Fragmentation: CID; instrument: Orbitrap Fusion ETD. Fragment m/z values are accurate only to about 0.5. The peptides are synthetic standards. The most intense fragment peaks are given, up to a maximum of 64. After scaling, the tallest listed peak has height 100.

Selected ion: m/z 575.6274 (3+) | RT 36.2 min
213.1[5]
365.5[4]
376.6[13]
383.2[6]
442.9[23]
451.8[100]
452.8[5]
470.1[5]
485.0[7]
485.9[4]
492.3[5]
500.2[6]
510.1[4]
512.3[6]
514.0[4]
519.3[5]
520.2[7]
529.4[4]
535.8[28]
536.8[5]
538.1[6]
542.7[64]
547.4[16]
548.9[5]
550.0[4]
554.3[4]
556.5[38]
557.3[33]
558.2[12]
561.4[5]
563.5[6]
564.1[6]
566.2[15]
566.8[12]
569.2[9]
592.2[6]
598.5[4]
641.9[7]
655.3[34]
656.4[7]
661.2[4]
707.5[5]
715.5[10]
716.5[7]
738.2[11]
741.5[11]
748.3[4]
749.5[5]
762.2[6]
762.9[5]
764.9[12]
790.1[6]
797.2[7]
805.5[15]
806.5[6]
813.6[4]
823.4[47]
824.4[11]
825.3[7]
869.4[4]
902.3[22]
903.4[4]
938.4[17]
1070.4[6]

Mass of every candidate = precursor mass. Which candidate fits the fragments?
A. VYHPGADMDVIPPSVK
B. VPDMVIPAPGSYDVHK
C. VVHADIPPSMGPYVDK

Option B: VPDMVIPAPGSYDVHK. Matches (b and y ions) = 3 for A, 18 for B and 2 for C.

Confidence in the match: 99%
Fragment assignments:
ion	m/z
y8(2+)	451.8
y15(3+)	542.7
b8	823.4
b6	655.3
y10(2+)	535.8
y8-H2O(2+) or b4	442.9
y8	902.3
y7	805.5
b7(2+)	376.6
y14(2+)	764.9
b8 M+1	824.4
b6 M+1	656.4
y12(2+)	641.9
b15(2+)	790.1
y7 M+1	806.5
y3	383.2
y13(2+)	707.5
y8 M+1	903.4
y15(2+)	813.6
y5	661.2
y6	748.3